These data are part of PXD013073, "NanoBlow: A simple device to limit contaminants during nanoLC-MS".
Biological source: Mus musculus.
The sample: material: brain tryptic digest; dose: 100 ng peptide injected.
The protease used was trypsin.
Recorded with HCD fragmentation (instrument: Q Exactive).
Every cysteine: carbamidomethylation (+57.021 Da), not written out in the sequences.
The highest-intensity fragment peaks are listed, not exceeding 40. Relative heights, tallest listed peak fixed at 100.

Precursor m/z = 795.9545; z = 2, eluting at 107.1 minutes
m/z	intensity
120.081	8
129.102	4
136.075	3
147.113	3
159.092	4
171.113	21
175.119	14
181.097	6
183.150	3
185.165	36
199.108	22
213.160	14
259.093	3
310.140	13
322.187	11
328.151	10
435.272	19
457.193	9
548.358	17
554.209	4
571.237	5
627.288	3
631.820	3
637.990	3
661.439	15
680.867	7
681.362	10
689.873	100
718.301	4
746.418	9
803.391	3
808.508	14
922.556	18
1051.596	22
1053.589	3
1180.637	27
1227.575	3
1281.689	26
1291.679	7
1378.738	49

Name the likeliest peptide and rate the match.
VLPTEENFLLLFR
Match confidence: 0.99

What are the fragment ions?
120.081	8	immonium F
129.102	4	?
136.075	3	?
147.113	3	?
159.092	4	?
171.113	21	internal PT-CO
175.119	14	y1
181.097	6	internal PT-H2O
183.150	3	?
185.165	36	a2
199.108	22	internal PT
213.160	14	b2
259.093	3	internal EE
310.140	13	internal PTE-H2O
322.187	11	y2
328.151	10	internal PTE
435.272	19	y3
457.193	9	internal PTEE
548.358	17	y4
554.209	4	?
571.237	5	internal PTEEN
627.288	3	?
631.820	3	?
637.990	3	?
661.439	15	y5
680.867	7	y11-H2O 2+
681.362	10	y11-NH3 2+
689.873	100	y11 2+
718.301	4	internal PTEENF
746.418	9	y12 2+
803.391	3	?
808.508	14	y6
922.556	18	y7
1051.596	22	y8
1053.589	3	?
1180.637	27	y9
1227.575	3	?
1281.689	26	y10
1291.679	7	?
1378.738	49	y11

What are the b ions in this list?
b2.

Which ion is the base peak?
What appears at m/z 689.873 is y11 2+, namely the last 11 residues (PTEENFLLLFR), charge 2+.

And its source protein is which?
Calbindin (Calb1, P12658), residues 81 to 93.